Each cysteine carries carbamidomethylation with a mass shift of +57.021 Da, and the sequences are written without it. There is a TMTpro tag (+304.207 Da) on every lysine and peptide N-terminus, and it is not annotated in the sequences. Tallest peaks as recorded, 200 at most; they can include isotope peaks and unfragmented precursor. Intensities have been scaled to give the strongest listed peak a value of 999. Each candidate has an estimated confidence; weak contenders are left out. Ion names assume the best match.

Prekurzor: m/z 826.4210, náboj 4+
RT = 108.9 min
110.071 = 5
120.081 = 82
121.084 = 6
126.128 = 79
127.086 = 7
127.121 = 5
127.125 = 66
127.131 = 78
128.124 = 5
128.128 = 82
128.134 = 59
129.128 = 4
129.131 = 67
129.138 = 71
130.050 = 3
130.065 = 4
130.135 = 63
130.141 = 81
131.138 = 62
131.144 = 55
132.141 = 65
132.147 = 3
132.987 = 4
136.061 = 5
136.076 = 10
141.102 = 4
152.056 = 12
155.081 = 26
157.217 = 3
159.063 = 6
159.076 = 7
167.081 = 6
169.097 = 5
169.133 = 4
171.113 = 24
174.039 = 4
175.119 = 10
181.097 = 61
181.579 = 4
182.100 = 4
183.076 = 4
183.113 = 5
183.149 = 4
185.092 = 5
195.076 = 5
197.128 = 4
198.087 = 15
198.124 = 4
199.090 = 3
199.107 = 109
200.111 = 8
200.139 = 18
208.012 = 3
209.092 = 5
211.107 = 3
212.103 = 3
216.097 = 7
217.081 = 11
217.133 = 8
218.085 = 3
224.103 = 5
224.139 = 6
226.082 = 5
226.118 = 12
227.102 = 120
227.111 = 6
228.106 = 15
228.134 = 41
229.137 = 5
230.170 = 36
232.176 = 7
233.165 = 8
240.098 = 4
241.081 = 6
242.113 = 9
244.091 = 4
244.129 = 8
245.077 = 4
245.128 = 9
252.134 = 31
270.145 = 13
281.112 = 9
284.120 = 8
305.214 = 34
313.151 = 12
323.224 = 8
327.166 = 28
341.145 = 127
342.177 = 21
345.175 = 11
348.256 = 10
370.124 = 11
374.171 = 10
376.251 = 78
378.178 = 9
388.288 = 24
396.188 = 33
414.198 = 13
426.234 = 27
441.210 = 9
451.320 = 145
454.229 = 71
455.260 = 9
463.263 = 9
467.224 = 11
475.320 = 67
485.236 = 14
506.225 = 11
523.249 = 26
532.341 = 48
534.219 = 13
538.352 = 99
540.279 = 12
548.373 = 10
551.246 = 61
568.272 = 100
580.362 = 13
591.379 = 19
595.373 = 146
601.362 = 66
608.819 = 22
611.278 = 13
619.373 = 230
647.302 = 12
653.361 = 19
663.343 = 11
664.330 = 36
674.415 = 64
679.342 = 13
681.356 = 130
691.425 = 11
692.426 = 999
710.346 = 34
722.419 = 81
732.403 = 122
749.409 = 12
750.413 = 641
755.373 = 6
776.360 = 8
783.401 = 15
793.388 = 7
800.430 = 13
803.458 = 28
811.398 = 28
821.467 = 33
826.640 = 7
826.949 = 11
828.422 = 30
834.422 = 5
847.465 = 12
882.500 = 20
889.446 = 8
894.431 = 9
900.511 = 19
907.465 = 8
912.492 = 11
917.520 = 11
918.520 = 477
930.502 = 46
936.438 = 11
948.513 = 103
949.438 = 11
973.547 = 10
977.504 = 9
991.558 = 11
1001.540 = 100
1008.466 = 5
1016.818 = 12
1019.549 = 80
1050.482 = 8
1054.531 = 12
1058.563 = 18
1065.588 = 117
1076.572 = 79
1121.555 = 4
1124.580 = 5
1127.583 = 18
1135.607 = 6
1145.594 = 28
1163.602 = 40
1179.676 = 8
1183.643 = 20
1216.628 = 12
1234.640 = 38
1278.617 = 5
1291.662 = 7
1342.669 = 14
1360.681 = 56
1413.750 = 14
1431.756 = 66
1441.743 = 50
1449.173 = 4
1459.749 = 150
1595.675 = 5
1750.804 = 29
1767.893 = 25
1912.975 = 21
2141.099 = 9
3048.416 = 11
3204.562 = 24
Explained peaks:
m/z 451.320: y1
m/z 538.352: y2
m/z 595.373: y3
m/z 692.426: y4
m/z 821.467: y5
m/z 918.520: y6
m/z 1065.588: y7
m/z 376.251: b1
m/z 475.320: b2
m/z 532.341: b3
m/z 619.373: b4
m/z 750.413: b5
m/z 847.465: b6
m/z 948.513: b7
m/z 1019.549: b8
m/z 1076.572: b9
m/z 1163.602: b10
m/z 1234.640: b11
m/z 1291.662: b12
m/z 674.415: y4-H2O
m/z 803.458: y5-H2O
m/z 900.511: y6-H2O
m/z 601.362: b4-H2O
m/z 732.403: b5-H2O
m/z 930.502: b7-H2O
m/z 1001.540: b8-H2O
m/z 1058.563: b9-H2O
m/z 1145.594: b10-H2O
m/z 1216.628: b11-H2O
m/z 1360.681: b13-H3PO4
m/z 1459.749: b14-H3PO4
m/z 1912.975: b18-H3PO4
m/z 348.256: a1
m/z 591.379: a4
m/z 722.419: a5
m/z 991.558: a8
m/z 1135.607: a10
m/z 127.086: internal PG-CO
m/z 155.081: internal PG
m/z 159.076: internal SA
m/z 169.133: internal VP-CO
m/z 171.113: internal PT-CO
m/z 181.097: internal PT-H2O
m/z 197.128: internal VP
m/z 198.087: internal AGS-H2O
m/z 199.107: internal PT
m/z 200.139: internal NL-CO
m/z 209.092: internal PE-H2O
m/z 216.097: internal AGS
m/z 217.133: internal FP-CO
m/z 224.103: internal PGS-H2O
m/z 226.082: internal EN-H2O
m/z 226.118: internal VGS-H2O
m/z 227.102: internal PE
m/z 228.134: internal NL
m/z 242.113: internal PGS
m/z 244.091: internal EN
m/z 244.129: internal VGS
m/z 245.128: internal FP
m/z 252.134: internal PTA-H2O
m/z 270.145: internal PTA
m/z 327.166: internal PTAG
m/z 341.145: internal PEN
m/z 342.177: internal NLN
m/z 374.171: internal FPE
m/z 414.198: internal PTAGS
m/z 454.229: internal PENL
m/z 455.260: internal NLNL
m/z 485.236: internal PTAGSA
m/z 568.272: internal PENLN
m/z 681.356: internal PENLNL
m/z 120.081: Imm-F
m/z 305.214: intact tag
m/z 126.128: tag reporter
m/z 127.121: tag reporter
m/z 127.125: tag reporter
m/z 127.131: tag reporter
m/z 128.124: tag reporter
m/z 128.128: tag reporter
m/z 128.134: tag reporter
m/z 129.128: tag reporter
m/z 129.131: tag reporter
m/z 129.138: tag reporter
m/z 130.135: tag reporter
m/z 130.141: tag reporter
m/z 131.138: tag reporter
m/z 131.144: tag reporter
m/z 132.141: tag reporter
m/z 132.147: tag reporter
m/z 121.084: Imm-F iso1
m/z 182.100: internal PT-H2O iso1
m/z 199.090: internal AGS-H2O iso1
m/z 200.111: internal PT iso1
m/z 228.106: internal PE iso1
m/z 229.137: internal NL iso1
Matches:
* AVGSMPTAGSAGS[Phospho]VPENLNLFPEPGSK (prob. 95%)
Error: -0.1 ppm | Measured neutral mass: 3301.655 Da | Residues the ladder does not order: S13-L20

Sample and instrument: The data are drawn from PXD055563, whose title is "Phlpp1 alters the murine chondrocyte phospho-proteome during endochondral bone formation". Species: Mus musculus. Sample conditions: material: chondrocytes; extract: phosphopeptide enriched (Fe-NTA); fraction: 02. The sample was digested using trypsin. Spectra were acquired on Orbitrap Fusion Lumos.